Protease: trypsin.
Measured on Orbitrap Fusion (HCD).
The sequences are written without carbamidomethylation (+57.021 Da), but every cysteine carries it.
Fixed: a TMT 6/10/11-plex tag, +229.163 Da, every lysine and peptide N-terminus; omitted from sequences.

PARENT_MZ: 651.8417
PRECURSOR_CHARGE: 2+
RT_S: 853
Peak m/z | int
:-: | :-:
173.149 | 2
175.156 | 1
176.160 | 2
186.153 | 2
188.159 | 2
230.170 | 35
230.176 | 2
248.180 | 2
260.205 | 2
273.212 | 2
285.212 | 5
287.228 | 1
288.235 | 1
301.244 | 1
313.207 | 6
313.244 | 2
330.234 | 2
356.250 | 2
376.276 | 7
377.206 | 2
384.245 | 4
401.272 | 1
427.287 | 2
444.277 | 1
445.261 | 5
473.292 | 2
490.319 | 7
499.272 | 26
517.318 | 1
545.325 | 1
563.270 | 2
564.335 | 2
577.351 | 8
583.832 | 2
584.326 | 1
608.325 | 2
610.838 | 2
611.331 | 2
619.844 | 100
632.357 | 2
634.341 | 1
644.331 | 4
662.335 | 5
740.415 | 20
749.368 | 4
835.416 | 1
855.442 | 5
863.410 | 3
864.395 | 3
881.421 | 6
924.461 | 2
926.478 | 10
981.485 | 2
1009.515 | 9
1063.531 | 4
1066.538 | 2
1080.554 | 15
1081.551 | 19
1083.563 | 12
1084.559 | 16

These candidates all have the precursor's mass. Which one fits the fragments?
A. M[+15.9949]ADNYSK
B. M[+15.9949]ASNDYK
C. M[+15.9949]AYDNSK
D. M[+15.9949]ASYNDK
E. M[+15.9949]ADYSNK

Candidate E. Count of matched b and y ions: 6 for A, 4 for B, 5 for C, 4 for D and 8 for E.

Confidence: confident
What each peak is:
230.170  whole tag
376.276  y1+
377.206  b1+
384.245  b2-CH4SO+
473.292  y2-NH3+
490.319  y2+
499.272  b3-CH4SO+
563.270  b3+
577.351  y3+
619.844  parent-CH4SO++
662.335  b4-CH4SO+
740.415  y4+
749.368  b5-CH4SO+
855.442  y5+
863.410  b6-CH4SO+
926.478  y6+